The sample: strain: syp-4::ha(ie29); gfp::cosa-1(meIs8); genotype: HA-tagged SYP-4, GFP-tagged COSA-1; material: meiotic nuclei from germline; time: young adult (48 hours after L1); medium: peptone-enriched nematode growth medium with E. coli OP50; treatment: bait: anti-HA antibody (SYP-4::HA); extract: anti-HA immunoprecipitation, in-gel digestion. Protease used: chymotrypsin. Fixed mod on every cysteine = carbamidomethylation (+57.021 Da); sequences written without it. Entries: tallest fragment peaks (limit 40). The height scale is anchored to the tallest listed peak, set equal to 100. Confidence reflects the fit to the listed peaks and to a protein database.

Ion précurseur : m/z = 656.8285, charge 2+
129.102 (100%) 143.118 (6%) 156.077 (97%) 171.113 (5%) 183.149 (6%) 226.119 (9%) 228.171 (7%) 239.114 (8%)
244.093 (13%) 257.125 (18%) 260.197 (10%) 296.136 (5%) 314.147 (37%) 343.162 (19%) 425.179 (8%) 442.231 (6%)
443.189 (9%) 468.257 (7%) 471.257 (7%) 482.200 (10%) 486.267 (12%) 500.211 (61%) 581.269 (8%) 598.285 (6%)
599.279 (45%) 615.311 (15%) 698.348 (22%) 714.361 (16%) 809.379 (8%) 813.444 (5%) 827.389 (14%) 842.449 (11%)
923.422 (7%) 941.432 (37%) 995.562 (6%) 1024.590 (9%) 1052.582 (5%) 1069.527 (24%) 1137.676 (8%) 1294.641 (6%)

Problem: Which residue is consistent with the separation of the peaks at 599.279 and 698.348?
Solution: Delta = 99.069; match: valine (V) (residue mass 99.068).

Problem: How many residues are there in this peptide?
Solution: Residue count: 13.

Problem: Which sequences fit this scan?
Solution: SGVKNEVVGEGTH
ID confidence: 0.99
Other candidates: n/a

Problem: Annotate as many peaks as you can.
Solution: 156.08 = y1 | 226.12 = b3-H2O | 228.17 = int(VK) | 239.11 = y2-H2O | 244.09 = int(NE) | 257.13 = y2 | 296.14 = y3-H2O | 314.15 = y3 | 343.16 = int(NEV) | 425.18 = y4-H2O | 442.23 = int(NEVV) | 443.19 = y4 | 468.26 = b5-H2O | 471.26 = int(VKNE) | 482.20 = y5-H2O | 486.27 = b5 | 500.21 = y5 | 581.27 = y6-H2O | 598.29 = b6-NH3 | 599.28 = y6 | 615.31 = b6 | 698.35 = y7 | 809.38 = y8-H2O | 813.44 = b8 | 827.39 = y8 | 923.42 = y9-H2O | 941.43 = y9 | 1069.53 = y10

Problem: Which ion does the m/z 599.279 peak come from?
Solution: Peak m/z 599.279 -> y6: the last 6 residues (VGEGTH), charge 1+.

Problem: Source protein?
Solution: Mitochondrial prohibitin complex protein 1 (phb-1, Q9BKU4), residues 46 to 58.

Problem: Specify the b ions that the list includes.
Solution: b5, b6 and b8.

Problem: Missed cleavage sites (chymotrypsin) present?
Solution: No.